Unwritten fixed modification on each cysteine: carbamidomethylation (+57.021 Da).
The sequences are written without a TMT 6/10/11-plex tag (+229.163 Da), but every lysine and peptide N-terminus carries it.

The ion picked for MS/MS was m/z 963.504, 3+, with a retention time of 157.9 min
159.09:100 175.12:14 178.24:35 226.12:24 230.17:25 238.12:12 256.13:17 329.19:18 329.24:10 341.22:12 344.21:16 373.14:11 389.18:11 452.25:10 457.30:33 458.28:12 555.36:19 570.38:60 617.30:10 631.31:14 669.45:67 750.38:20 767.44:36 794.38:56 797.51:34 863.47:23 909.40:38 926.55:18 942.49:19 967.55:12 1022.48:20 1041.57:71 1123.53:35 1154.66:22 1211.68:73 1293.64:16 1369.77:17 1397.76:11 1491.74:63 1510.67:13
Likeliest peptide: NILVQEDLGWPTGLTIDYLNNDR
Chance of being right: 99%
PTMs: only the fixed ones | Formula: C126[13C]4H203N32[15N]O41 | Share of listed intensity explained: 77% | Bond coverage: 17 of 22 | Protein match: EGF-like domain-containing protein (LRP2, A0ABI8A380) | Residues: 4219-4241 | Organism: Felis catus | Precursor neutral mass: 2887.490 Da
Peak annotations:
y1	175.12
y5	631.31
y6	794.38
y7	909.40
y8	1022.48
y9	1123.53
y11	1293.64
y13	1491.74
b1	344.21
b2	457.30
b3	570.38
b4	669.45
b5	797.51
b6	926.55
b7	1041.57
b8	1154.66
b9	1211.68
b10	1397.76
y6-NH3^2	389.18
a10	1369.77
PTG-H2O internal	238.12
PTG internal	256.13
LVQ internal	341.22
QED internal	373.14
imm(W)	159.09
cleaved tag	230.17

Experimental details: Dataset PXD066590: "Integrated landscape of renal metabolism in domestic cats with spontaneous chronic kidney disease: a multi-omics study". Sample source (organism): Felis catus. Proteins were digested with trypsin. What were the spectra measured on? Orbitrap Fusion Lumos.